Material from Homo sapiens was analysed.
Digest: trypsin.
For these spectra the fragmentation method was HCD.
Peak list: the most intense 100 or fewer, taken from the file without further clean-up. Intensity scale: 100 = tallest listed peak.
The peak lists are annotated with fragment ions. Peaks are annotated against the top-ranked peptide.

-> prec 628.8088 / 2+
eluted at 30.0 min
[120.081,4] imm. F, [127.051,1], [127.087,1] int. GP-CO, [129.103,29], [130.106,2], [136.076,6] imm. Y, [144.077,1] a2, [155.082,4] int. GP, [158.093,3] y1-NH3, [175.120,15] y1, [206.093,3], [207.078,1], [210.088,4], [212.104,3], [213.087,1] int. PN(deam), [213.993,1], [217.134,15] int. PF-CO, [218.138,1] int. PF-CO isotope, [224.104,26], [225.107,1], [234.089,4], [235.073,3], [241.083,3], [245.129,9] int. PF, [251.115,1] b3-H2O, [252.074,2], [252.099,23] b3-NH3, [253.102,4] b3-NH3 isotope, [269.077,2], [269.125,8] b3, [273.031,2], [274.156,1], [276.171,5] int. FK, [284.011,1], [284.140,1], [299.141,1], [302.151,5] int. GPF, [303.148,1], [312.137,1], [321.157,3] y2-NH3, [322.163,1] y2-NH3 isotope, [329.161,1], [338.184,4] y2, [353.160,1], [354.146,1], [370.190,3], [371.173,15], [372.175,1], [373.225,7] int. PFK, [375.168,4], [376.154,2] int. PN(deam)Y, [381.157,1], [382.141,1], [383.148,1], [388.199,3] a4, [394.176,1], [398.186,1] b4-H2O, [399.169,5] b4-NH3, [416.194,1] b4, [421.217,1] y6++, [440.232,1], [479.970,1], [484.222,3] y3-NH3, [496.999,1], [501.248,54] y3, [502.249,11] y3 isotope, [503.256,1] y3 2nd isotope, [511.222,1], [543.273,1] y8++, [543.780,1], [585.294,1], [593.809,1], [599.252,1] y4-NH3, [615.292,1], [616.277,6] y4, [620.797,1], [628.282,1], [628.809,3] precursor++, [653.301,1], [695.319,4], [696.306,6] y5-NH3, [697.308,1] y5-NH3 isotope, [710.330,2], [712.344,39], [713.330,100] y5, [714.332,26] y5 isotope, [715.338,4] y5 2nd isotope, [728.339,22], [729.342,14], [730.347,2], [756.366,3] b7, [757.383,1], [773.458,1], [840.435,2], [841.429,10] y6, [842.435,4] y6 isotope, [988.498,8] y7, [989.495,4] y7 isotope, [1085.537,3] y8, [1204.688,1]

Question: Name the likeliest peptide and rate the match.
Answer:
1) NGPFKPN(deam)YYR, 0.99

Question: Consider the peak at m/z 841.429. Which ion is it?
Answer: The ion y6 gives the peak at m/z 841.429; it corresponds to the last 6 residues (KPNYYR), charge 1+.

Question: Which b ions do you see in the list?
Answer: b3, b4 and b7.

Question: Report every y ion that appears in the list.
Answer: y1, y2, y3, y4, y5, y6, y7 and y8.

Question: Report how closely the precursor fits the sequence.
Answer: Using the theoretical m/z of 628.8066, one obtains an error of +3.6 ppm.